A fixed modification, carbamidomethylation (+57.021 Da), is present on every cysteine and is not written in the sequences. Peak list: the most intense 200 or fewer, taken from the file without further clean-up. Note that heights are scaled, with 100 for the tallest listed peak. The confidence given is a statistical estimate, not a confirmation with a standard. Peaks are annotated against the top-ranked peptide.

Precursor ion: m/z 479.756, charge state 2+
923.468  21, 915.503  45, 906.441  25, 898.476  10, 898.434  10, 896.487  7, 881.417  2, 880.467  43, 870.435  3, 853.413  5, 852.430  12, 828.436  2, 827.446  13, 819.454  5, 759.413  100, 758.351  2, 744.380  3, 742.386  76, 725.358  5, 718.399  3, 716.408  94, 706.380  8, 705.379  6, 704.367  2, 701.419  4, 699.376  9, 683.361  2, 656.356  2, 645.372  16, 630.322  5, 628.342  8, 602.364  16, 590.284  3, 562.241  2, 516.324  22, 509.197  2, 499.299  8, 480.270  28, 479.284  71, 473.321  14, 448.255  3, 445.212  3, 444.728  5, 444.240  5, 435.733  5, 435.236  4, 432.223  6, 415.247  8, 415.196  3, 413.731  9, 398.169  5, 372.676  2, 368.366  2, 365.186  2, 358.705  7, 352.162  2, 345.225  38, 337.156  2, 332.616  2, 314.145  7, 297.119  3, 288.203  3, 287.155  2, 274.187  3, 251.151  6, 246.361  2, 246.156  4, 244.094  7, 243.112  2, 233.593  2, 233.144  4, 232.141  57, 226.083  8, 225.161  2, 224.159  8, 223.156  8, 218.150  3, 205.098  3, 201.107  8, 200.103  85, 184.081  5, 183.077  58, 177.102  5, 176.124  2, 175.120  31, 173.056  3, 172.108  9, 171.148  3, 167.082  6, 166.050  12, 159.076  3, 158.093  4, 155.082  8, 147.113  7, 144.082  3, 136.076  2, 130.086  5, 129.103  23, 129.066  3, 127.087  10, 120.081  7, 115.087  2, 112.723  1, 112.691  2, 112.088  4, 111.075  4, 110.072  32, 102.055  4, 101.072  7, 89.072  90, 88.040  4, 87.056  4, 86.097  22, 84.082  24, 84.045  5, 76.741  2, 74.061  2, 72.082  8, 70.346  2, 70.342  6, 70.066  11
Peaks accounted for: 175.12 y1, 232.14 y2, 345.23 y3, 516.32 y4, 645.37 y5, 759.41 y6, 444.24 y7^2+, 200.10 b2, 314.15 b3, 158.09 y1-17, 499.30 y4-17, 628.34 y5-17, 742.39 y6-17, 435.24 y7-18^2+, 183.08 b2-17, 297.12 b3-17, 172.11 a2, 226.08 int. NE-18, 244.09 int. NE, 415.20 int. NEK(+43.01), 84.05 Imm-E-18, 86.10 Imm-L/I, 87.06 Imm-N, 101.07 Imm-Q, 102.06 Imm-E, 112.09 Imm-R-17, 176.12 y1 isotope, 184.08 b2-17 isotope, 201.11 b2 isotope, 233.14 y2 isotope
Candidates:
1. AQNEK(+43.01)IGR [probable]
Modifications: carbamylation on K5 | Formula: C38H67N15O14 | Explained intensity: 41% | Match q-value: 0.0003

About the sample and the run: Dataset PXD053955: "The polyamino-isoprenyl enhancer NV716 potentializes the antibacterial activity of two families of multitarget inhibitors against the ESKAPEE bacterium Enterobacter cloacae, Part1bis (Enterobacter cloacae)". The origin of the sample is Enterobacter cloacae. Conditions of this sample: strain: ATCC 23355; material: cell lysate; extract: streptavidin enrichment of click-labelled proteins. Proteins were digested with trypsin. The measurements were made on Q Exactive Plus. Where isotope peaks gave a fragment's charge, it was converted to its singly charged m/z.